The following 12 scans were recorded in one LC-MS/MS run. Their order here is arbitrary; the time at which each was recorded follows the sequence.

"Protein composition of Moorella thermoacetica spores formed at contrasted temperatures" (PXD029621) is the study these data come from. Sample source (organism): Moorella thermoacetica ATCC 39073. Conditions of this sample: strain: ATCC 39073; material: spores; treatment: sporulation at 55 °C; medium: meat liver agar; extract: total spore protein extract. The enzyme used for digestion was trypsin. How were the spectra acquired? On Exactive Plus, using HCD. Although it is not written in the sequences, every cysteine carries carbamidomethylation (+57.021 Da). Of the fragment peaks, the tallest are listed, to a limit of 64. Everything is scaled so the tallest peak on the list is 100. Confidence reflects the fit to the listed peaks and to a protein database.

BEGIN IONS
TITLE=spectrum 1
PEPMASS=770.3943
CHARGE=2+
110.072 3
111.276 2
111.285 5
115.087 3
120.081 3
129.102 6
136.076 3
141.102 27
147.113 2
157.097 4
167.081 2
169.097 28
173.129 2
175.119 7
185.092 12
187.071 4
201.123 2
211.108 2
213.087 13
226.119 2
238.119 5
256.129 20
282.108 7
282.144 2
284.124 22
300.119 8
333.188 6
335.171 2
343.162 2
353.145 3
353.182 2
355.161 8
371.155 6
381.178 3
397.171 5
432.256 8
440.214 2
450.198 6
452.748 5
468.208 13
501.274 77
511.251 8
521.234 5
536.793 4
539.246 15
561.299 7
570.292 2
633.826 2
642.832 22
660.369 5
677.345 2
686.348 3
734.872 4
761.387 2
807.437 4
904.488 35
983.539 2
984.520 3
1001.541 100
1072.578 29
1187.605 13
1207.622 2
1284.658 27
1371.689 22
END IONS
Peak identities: 120.081 [immonium F] | 129.102 [int. VG-CO] | 141.102 [a2] | 157.097 [int. VG] | 167.081 [int. PS-H2O] | 169.097 [b2] | 175.119 [y1] | 185.092 [int. PS] | 187.071 [int. DA] | 213.087 [int. PD] | 238.119 [b3-H2O] | 256.129 [b3] | 282.108 [int. SPD-H2O] | 282.144 [int. PSP] | 284.124 [int. PDA] | 300.119 [int. SPD] | 333.188 [y3] | 335.171 [b4-H2O] | 353.182 [b4] | 371.155 [int. SPDA] | 381.178 [int. PDAP] | 397.171 [int. PSPD] | 432.256 [y4] | 440.214 [a5] | 450.198 [b5-H2O] | 452.748 [y8 2+] | 468.208 [b5] | 501.274 [y9 2+] | 511.251 [a6] | 521.234 [b6-H2O] | 536.793 [y10 2+] | 539.246 [b6] | 561.299 [y5] | 570.292 [int. PPFVE] | 633.826 [y12-H2O 2+] | 642.832 [y12 2+] | 660.369 [y6] | 677.345 [y13-H2O 2+] | 686.348 [y13 2+] | 734.872 [y14 2+] | 761.387 [prec-H2O 2+] | 807.437 [y7] | 904.488 [y8] | 983.539 [y9-H2O] | 984.520 [y9-NH3] | 1001.541 [y9] | 1072.578 [y10] | 1187.605 [y11] | 1284.658 [y12] | 1371.689 [y13]
ID: APSPDAPPFVEVGTR (confidence 99%)
Elution time: 49.1 minutes

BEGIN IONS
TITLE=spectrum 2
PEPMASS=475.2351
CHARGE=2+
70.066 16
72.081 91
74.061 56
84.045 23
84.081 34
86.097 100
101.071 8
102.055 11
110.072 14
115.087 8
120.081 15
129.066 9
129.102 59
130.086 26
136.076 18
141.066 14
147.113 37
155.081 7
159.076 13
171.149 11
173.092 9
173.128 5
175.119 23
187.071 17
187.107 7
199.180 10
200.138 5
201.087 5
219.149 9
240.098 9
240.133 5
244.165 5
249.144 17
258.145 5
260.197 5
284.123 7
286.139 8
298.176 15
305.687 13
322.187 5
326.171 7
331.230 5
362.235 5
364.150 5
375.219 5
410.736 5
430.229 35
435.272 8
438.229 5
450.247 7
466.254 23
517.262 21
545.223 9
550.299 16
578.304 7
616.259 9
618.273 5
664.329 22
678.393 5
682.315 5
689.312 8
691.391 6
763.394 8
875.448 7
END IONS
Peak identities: 70.066 [immonium P] | 72.081 [immonium V] | 84.045 [immonium E-H2O] | 84.081 [immonium K-NH3] | 102.055 [immonium E] | 120.081 [immonium F] | 129.102 [y1-H2O] | 130.086 [y1-NH3] | 147.113 [y1] | 159.076 [a2] | 187.071 [b2] | 258.145 [a3] | 284.123 [int. PGE] | 286.139 [b3] | 430.229 [y4] | 517.262 [y5] | 664.329 [y6] | 763.394 [y7]
ID: ADVFSPGEK (confidence 99%)
Elution time: 27.9 minutes

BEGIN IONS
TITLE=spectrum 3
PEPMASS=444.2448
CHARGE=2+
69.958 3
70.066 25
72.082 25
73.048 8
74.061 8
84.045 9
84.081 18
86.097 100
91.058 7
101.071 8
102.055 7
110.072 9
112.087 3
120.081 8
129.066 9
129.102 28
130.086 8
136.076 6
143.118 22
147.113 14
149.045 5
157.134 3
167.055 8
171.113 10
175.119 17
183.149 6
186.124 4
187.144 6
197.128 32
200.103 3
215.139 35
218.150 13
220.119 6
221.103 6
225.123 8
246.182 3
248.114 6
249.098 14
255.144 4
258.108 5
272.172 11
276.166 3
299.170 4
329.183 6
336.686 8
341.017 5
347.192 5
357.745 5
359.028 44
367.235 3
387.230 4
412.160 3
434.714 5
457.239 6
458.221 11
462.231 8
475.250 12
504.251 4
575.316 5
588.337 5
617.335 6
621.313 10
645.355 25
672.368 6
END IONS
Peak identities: 84.045 [immonium E-H2O] | 84.081 [immonium K-NH3] | 86.097 [immonium L/I] | 101.071 [immonium Q] | 102.055 [a1] | 129.102 [y1-H2O] | 130.086 [y1-NH3] | 147.113 [y1] | 215.139 [a2] | 218.150 [y2] | 225.123 [b2-H2O] | 299.170 [int. GLQ] | 329.183 [y3-H2O] | 347.192 [y3] | 457.239 [y4-H2O] | 458.221 [y4-NH3] | 475.250 [y4] | 588.337 [y5] | 645.355 [y6]
ID: EIGLQEAK (confidence 99%)
Elution time: 25.7 minutes

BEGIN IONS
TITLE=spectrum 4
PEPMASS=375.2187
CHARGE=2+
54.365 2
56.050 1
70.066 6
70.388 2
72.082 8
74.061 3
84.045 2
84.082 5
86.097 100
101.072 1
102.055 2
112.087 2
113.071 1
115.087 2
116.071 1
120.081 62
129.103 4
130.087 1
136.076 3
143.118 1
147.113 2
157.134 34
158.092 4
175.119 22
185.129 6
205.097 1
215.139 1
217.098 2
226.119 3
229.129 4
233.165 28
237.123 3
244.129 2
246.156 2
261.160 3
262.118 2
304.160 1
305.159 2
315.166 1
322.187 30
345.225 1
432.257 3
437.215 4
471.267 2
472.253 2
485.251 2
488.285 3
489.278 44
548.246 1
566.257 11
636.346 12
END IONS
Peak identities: 72.082 [immonium V] | 86.097 [immonium L/I] | 112.087 [immonium R-NH3] | 120.081 [immonium F] | 158.092 [y1-NH3] | 175.119 [y1] | 205.097 [int. FG] | 226.119 [int. GSV-H2O] | 229.129 [y2-NH3] | 233.165 [a2] | 244.129 [int. GSV] | 246.156 [y2] | 261.160 [b2] | 315.166 [int. GSVA] | 345.225 [y3] | 432.257 [y4] | 471.267 [y5-H2O] | 472.253 [y5-NH3] | 489.278 [y5] | 636.346 [y6]
ID: LFGSVAR (confidence 99%)
Elution time: 31.3 minutes

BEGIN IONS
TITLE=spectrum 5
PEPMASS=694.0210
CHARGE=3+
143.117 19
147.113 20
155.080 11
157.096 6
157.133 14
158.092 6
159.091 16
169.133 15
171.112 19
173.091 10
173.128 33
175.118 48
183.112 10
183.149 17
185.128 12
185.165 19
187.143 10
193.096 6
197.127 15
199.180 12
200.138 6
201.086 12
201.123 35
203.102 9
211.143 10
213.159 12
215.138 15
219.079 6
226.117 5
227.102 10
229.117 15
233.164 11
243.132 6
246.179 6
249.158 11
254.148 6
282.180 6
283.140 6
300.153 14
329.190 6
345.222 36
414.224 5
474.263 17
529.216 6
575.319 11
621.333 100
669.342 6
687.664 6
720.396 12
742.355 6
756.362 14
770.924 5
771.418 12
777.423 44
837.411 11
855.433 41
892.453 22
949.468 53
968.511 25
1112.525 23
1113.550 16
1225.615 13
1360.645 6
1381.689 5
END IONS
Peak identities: 143.117 [int. GI-CO] | 157.096 [int. GV] | 158.092 [y1-NH3] | 171.112 [int. GI] | 173.128 [a2] | 175.118 [y1] | 183.112 [b2-H2O] | 185.165 [int. VL-CO] | 201.123 [b2] | 213.159 [int. VL] | 282.180 [b3-H2O] | 300.153 [int. EGI] | 345.222 [y3] | 474.263 [y4] | 621.333 [y5] | 720.396 [y6] | 756.362 [b7] | 777.423 [y7] | 837.411 [b8-H2O] | 855.433 [b8] | 892.453 [y8] | 949.468 [y9] | 968.511 [b9] | 1112.525 [y10] | 1113.550 [b10-H2O] | 1225.615 [y11] | 1360.645 [b13] | 1381.689 [y13]
ID: LSVFDHGVLYGDGVFEGIR (confidence 99%)
Elution time: 70.3 minutes

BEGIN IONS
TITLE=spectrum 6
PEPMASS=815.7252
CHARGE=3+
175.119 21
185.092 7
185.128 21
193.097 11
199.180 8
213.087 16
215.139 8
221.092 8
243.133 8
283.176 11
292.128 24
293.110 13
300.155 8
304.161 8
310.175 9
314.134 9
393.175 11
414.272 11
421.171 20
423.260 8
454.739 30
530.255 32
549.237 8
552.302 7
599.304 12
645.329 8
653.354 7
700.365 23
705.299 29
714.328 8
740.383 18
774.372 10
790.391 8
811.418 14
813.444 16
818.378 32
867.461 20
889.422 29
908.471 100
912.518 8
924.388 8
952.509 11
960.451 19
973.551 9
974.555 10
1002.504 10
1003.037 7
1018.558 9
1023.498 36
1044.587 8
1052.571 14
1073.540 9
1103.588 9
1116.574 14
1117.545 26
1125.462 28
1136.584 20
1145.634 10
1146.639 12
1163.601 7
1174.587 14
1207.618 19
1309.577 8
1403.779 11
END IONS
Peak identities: 283.176 [int. PGK] | 292.128 [b3] | 300.155 [int. ALD] | 310.175 [y2] | 393.175 [a4] | 421.171 [b4] | 423.260 [y3] | 454.739 [y8 2+] | 552.302 [y4] | 599.304 [int. PASTEL] | 653.354 [y5] | 705.299 [int. PGKDCF] | 740.383 [y6] | 811.418 [y7] | 908.471 [y8] | 1023.498 [y9] | 1125.462 [b10] | 1136.584 [y10] | 1207.618 [y11] | 1309.577 [b12]
ID: AGYEPGKDCFIALDPASTELYK (confidence 99%)
Elution time: 60.6 minutes

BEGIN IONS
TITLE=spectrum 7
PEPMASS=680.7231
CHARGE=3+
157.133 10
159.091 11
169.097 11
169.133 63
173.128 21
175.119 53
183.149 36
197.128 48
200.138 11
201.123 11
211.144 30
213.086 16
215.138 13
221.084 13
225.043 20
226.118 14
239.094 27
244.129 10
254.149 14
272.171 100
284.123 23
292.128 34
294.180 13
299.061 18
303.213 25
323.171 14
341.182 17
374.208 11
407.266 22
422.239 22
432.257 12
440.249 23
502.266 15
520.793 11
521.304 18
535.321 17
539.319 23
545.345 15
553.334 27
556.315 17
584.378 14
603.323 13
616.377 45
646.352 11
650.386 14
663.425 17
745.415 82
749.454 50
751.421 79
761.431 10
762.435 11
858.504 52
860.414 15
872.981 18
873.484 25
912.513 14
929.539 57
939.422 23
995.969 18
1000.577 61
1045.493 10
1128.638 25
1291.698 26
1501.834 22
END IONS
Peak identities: 169.133 [a2] | 175.119 [y1] | 183.149 [int. PI-CO] | 197.128 [b2] | 211.144 [int. PI] | 226.118 [int. VGS-H2O] | 244.129 [int. VGS] | 254.149 [int. PVG] | 292.128 [int. YQ] | 303.213 [y2] | 341.182 [int. PVGS] | 374.208 [int. PIY] | 422.239 [b5-H2O] | 432.257 [y3] | 440.249 [b5] | 502.266 [int. PIYQ] | 521.304 [b6-H2O] | 539.319 [b6] | 616.377 [y5] | 646.352 [y11 2+] | 745.415 [y6] | 749.454 [b8] | 751.421 [y13 2+] | 858.504 [y7] | 872.981 [y16 2+] | 873.484 [y16 2+ iso1] | 912.513 [b9] | 929.539 [y8] | 1000.577 [y9] | 1128.638 [y10] | 1291.698 [y11] | 1501.834 [y13]
ID: VPVGSVPIYQAAIEAIEKR (confidence 98%)
Elution time: 75.1 minutes

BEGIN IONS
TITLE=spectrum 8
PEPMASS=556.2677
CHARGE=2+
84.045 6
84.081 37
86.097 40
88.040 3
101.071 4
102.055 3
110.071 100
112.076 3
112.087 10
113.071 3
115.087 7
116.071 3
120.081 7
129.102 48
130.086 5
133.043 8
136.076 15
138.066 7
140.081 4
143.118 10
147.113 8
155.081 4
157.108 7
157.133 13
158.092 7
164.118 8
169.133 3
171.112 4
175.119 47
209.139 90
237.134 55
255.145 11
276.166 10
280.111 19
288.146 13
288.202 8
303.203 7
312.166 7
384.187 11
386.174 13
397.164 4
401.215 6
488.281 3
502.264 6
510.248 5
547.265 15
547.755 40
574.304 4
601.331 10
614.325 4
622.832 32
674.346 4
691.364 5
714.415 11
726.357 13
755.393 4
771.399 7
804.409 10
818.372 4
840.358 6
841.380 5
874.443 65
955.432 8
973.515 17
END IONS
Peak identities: 88.040 [immonium D] | 112.087 [immonium R-NH3] | 120.081 [immonium F] | 136.076 [immonium Y] | 157.108 [y1-H2O] | 158.092 [y1-NH3] | 175.119 [y1] | 255.145 [y2-NH3] | 312.166 [y3-NH3] | 386.174 [b3] | 547.265 [prec-H2O 2+] | 547.755 [prec-NH3 2+] | 726.357 [y6] | 840.358 [b7] | 841.380 [y7] | 955.432 [y8]
ID: RNDFYSGPR (confidence 99%)
Elution time: 24.8 minutes

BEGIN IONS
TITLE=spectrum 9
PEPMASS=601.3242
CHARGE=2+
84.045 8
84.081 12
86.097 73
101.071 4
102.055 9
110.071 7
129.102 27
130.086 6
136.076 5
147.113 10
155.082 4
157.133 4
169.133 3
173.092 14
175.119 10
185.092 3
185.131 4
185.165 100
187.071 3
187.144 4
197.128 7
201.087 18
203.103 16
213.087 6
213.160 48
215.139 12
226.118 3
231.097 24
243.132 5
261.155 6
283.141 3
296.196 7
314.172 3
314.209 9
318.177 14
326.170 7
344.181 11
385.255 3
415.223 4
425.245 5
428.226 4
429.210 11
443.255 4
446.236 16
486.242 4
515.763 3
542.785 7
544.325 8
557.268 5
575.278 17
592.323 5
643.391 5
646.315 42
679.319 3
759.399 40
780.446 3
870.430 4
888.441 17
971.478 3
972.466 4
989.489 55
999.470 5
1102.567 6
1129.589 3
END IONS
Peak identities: 84.045 [immonium E-H2O] | 84.081 [immonium K-NH3] | 86.097 [immonium L/I] | 101.071 [immonium Q] | 102.055 [immonium E] | 129.102 [y1-H2O] | 130.086 [y1-NH3] | 147.113 [y1] | 173.092 [int. AE-CO] | 185.165 [a2] | 187.144 [int. LT-CO] | 197.128 [int. LT-H2O] | 201.087 [int. AE] | 203.103 [int. TE-CO] | 213.087 [int. TE-H2O] | 213.160 [b2] | 215.139 [int. LT] | 231.097 [int. TE] | 243.132 [int. EL] | 261.155 [y2] | 296.196 [b3-H2O] | 314.172 [int. ELA] | 314.209 [b3] | 318.177 [y3] | 326.170 [int. LTE-H2O] | 344.181 [int. LTE] | 428.226 [y4-H2O] | 429.210 [y4-NH3] | 446.236 [y4] | 486.242 [y9-H2O 2+] | 542.785 [y10-H2O 2+] | 557.268 [y5-H2O] | 575.278 [y5] | 592.323 [prec-H2O 2+] | 646.315 [y6] | 759.399 [y7] | 870.430 [y8-H2O] | 888.441 [y8] | 971.478 [y9-H2O] | 972.466 [y9-NH3] | 989.489 [y9] | 1102.567 [y10]
ID: VLTELAEQGNK (confidence 99%)
Elution time: 31.6 minutes

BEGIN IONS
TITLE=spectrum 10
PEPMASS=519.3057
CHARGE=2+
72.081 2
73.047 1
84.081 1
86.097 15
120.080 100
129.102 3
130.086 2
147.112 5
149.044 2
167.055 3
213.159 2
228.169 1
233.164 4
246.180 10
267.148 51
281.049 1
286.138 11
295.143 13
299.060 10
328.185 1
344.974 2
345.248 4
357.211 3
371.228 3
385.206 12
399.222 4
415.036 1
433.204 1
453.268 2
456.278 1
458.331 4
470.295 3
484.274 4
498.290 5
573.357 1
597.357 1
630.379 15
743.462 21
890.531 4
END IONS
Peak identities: 72.081 [immonium V] | 84.081 [immonium K-NH3] | 86.097 [immonium L/I] | 120.080 [immonium F] | 129.102 [y1-H2O] | 130.086 [y1-NH3] | 147.112 [y1] | 213.159 [int. LV] | 228.169 [y2-H2O] | 246.180 [y2] | 267.148 [a2] | 286.138 [int. IGD] | 295.143 [b2] | 328.185 [int. DLV] | 345.248 [y3] | 385.206 [int. GDLV] | 399.222 [int. IGDL] | 433.204 [int. FIGD] | 458.331 [y4] | 573.357 [y5] | 630.379 [y6] | 743.462 [y7] | 890.531 [y8]
ID: FFIGDLVVK (confidence 99%)
Elution time: 68.2 minutes

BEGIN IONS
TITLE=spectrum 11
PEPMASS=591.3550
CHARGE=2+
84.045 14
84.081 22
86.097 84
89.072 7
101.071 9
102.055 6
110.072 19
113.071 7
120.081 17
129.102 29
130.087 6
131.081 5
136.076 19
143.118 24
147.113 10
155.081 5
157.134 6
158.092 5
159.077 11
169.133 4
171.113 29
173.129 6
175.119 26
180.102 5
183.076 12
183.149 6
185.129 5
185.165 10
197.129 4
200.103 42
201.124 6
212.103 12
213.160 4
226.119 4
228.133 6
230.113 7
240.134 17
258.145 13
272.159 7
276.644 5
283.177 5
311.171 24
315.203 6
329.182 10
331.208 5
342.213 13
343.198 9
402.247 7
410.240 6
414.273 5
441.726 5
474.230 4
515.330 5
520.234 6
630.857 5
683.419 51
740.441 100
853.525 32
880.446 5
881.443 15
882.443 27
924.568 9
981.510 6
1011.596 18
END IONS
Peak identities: 86.097 [immonium L/I] | 131.081 [int. AS-CO] | 143.118 [a2] | 155.081 [int. GP] | 157.134 [int. AL-CO] | 158.092 [y1-NH3] | 159.077 [int. AS] | 171.113 [b2] | 175.119 [y1] | 185.129 [int. AL] | 212.103 [int. ASA-H2O] | 226.119 [int. GPA] | 228.133 [int. AGV] | 230.113 [int. ASA] | 240.134 [b3-H2O] | 258.145 [b3] | 272.159 [int. SAL] | 311.171 [b4-H2O] | 329.182 [b4] | 331.208 [y3] | 342.213 [y7 2+] | 343.198 [int. ASAL] | 402.247 [y4] | 410.240 [int. PALAG] | 515.330 [y5] | 683.419 [y7] | 740.441 [y8] | 853.525 [y9] | 924.568 [y10] | 1011.596 [y11]
ID: VASALGPALAGVR (confidence 99%)
Elution time: 47.3 minutes

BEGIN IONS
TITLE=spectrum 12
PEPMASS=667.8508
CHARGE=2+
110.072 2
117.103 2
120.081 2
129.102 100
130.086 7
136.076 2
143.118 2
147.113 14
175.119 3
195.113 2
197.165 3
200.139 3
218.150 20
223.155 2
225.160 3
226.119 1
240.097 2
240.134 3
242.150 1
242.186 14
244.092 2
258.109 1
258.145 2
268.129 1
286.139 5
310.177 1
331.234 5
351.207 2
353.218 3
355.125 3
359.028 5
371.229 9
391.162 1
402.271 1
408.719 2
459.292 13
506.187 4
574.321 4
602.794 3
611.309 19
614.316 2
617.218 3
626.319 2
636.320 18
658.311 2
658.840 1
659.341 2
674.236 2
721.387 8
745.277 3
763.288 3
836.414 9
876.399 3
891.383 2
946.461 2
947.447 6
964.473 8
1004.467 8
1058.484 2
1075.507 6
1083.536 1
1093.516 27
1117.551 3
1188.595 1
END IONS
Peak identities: 120.081 [immonium F] | 129.102 [y1-H2O] | 130.086 [y1-NH3] | 147.113 [y1] | 200.139 [y2-H2O] | 218.150 [y2] | 225.160 [b2-NH3] | 240.097 [int. EQ-H2O] | 240.134 [int. KE-H2O] | 242.150 [int. GAI] | 242.186 [b2] | 244.092 [int. QD] | 258.109 [int. EQ] | 258.145 [int. KE] | 331.234 [y3] | 353.218 [b3-H2O] | 371.229 [b3] | 391.162 [int. QDF] | 402.271 [y4] | 459.292 [y5] | 506.187 [int. QDFD] | 574.321 [y6] | 602.794 [y11-NH3 2+] | 611.309 [y11 2+] | 614.316 [b5] | 658.840 [prec-H2O 2+] | 659.341 [prec-NH3 2+] | 721.387 [y7] | 836.414 [y8] | 946.461 [y9-H2O] | 947.447 [y9-NH3] | 964.473 [y9] | 1004.467 [b9] | 1075.507 [y10-H2O] | 1093.516 [y10] | 1117.551 [b10] | 1188.595 [b11]
ID: LKEQDFDGAIAK (confidence 99%)
Elution time: 33.7 minutes